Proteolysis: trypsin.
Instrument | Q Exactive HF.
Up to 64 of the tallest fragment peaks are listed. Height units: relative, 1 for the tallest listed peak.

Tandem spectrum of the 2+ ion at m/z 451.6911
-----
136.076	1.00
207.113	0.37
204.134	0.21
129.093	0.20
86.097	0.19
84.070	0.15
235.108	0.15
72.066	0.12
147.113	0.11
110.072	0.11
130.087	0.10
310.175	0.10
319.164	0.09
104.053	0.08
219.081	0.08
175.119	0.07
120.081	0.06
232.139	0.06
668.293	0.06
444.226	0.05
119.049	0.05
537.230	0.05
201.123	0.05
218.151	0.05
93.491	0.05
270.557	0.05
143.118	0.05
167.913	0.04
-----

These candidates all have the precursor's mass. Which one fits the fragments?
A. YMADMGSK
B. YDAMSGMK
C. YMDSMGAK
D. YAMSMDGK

Answer: D
How many b and y ions match? 2 for A, 1 for B, 2 for C and 5 for D.

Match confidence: high
Assignments: [(147.113, "y1"), (204.134, "y2"), (319.164, "y3"), (537.230, "y5"), (235.108, "b2"), (130.087, "y1-NH3"), (207.113, "a2"), (219.081, "int MS"), (104.053, "imm(M)"), (136.076, "imm(Y)")]